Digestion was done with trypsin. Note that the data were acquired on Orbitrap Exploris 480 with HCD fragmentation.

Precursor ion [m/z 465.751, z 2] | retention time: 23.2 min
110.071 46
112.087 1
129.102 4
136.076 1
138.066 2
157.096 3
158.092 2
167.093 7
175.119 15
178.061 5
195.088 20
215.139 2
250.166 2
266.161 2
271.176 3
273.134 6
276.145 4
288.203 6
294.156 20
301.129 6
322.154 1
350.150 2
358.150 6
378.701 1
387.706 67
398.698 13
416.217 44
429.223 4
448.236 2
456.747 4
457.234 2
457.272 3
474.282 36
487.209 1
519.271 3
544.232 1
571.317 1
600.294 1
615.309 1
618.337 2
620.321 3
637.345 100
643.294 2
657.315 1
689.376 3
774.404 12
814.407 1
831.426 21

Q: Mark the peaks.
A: 637.345 = y4; 387.706 = y5^2+; 110.071 = Imm-H; 416.217 = y6^2+; 474.282 = y3; 831.426 = y6; 294.156 = b3; 195.088 = GH internal; 175.119 = y1; 774.404 = y5; 167.093 = GH-28 internal; 273.134 = HY-28 internal; 288.203 = y2; 301.129 = HY internal; 358.150 = GHY internal; 129.102 = a2; 276.145 = b3-18; 456.747 = p-18^2+; 271.176 = y2-17; 620.321 = y4-17; 157.096 = b2; 350.150 = YW internal; 457.234 = p-17^2+; 158.092 = y1-17; 266.161 = a3; 643.294 = b5; 487.209 = HYW internal; 600.294 = HYWL internal; 322.154 = b5^2+; 136.076 = Imm-Y; 112.087 = Imm-R-17; 544.232 = GHYW internal

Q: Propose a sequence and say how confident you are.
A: VGHYWLR (firm, 99%)

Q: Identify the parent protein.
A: Glucose-6-phosphate isomerase (pgi, B2UNS2), residues 64 to 70.